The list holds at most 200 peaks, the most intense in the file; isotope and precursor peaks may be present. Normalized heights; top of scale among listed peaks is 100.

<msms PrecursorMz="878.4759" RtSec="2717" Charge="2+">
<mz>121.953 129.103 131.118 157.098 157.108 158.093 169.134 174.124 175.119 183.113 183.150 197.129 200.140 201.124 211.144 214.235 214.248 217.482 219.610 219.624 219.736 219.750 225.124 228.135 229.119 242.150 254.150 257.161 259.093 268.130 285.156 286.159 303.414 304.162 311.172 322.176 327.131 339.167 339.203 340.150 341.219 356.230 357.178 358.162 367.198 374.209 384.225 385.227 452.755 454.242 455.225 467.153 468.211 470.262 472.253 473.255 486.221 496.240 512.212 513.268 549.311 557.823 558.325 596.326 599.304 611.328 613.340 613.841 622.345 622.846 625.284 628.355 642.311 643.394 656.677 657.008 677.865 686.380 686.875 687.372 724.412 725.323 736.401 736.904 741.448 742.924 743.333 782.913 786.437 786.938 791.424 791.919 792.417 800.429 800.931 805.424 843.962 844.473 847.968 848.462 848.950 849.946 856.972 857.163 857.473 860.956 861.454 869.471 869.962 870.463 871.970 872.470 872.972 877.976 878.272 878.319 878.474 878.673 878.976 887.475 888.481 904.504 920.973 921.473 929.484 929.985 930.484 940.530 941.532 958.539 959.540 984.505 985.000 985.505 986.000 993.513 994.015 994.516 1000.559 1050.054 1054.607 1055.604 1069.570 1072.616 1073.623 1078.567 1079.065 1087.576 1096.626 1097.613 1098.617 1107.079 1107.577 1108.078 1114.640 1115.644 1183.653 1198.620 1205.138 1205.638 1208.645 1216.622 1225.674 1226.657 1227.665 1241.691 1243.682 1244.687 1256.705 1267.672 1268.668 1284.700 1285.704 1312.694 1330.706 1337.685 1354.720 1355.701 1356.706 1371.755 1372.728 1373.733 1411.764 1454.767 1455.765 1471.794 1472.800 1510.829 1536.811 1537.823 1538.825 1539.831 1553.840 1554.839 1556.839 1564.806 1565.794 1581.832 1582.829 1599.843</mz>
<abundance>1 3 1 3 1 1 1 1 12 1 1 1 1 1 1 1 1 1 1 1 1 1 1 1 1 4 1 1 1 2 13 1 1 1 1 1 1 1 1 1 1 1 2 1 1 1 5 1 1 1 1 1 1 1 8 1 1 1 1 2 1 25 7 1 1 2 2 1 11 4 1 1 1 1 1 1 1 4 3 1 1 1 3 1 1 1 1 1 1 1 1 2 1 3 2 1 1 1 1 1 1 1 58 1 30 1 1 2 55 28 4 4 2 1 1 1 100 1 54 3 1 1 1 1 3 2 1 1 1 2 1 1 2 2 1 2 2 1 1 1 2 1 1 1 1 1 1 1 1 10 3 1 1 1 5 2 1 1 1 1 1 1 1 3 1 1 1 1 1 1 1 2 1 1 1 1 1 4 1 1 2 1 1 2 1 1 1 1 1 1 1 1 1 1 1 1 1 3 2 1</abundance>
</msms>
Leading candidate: [+43.0058]-IQVEEPIYIRPAER 80%
Identified fragments: 129.103 -> a1 | 157.098 -> b1 | 157.108 -> y1-H2O | 158.093 -> y1-NH3 | 175.119 -> y1 | 183.150 -> PI-CO internal | 200.140 -> QV-CO internal | 201.124 -> VE-CO internal | 211.144 -> PI internal | 228.135 -> QV internal | 229.119 -> VE internal | 257.161 -> a2 | 259.093 -> EE internal | 268.130 -> b2-NH3 | 285.156 -> b2 | 286.159 -> b2 iso1 | 304.162 -> y2 | 339.167 -> QVE-H2O internal | 340.150 -> VEE-H2O internal | 356.230 -> a3 | 357.178 -> QVE internal | 358.162 -> VEE internal | 367.198 -> b3-NH3 | 374.209 -> PIY internal | 384.225 -> b3 | 385.227 -> b3 iso1 | 452.755 -> y7++ | 454.242 -> y4-H2O | 455.225 -> y4-NH3 | 472.253 -> y4 | 473.255 -> y4 iso1 | 486.221 -> QVEE internal | 496.240 -> b4-NH3 | 513.268 -> b4 | 549.311 -> y9-NH3++ | 557.823 -> y9++ | 558.325 -> y9++ iso1 | 611.328 -> y5-NH3 | 613.340 -> y10-H2O++ | 613.841 -> y10-H2O++ iso1 | 622.345 -> y10++ | 622.846 -> y10++ iso1 | 625.284 -> b5-NH3 | 628.355 -> y5 | 642.311 -> b5 | 643.394 -> PIYIR internal | 677.865 -> y11-H2O++ | 724.412 -> y6-NH3 | 736.401 -> y12++ | 736.904 -> y12++ iso1 | 782.913 -> b13-NH3++ | 791.424 -> b13++ | 791.919 -> y13-NH3++ | 792.417 -> y13-NH3++ iso1 | 800.429 -> y13++ | 800.931 -> y13++ iso1 | 869.471 -> precursor-H2O++ | 869.962 -> precursor-NH3++ | 870.463 -> precursor-NH3++ iso1 | 878.474 -> precursor++ | 878.976 -> precursor++ iso1 | 887.475 -> y7-NH3 | 888.481 -> y7-NH3 iso1 | 904.504 -> y7 | 1000.559 -> y8-NH3 | 1096.626 -> y9-H2O | 1097.613 -> y9-NH3 | 1098.617 -> y9-NH3 iso1 | 1114.640 -> y9 | 1115.644 -> y9 iso1 | 1225.674 -> y10-H2O | 1226.657 -> y10-NH3 | 1227.665 -> y10-NH3 iso1 | 1243.682 -> y10 | 1244.687 -> y10 iso1 | 1256.705 -> a10 | 1267.672 -> b10-NH3 | 1268.668 -> b10-NH3 iso1 | 1284.700 -> b10 | 1285.704 -> b10 iso1 | 1354.720 -> y11-H2O | 1355.701 -> y11-NH3 | 1356.706 -> y11-NH3 iso1 | 1372.728 -> y11 | 1373.733 -> y11 iso1 | 1454.767 -> y12-NH3 | 1455.765 -> y12-NH3 iso1 | 1471.794 -> y12 | 1472.800 -> y12 iso1 | 1553.840 -> a13 | 1554.839 -> a13 iso1 | 1564.806 -> b13-NH3 | 1581.832 -> b13 | 1582.829 -> b13 iso1 | 1599.843 -> y13

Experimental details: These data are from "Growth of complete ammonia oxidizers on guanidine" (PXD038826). Species sampled: Candidatus Nitrospira inopinata. Protease: trypsin. Note that the data were acquired on Q Exactive HF with HCD fragmentation.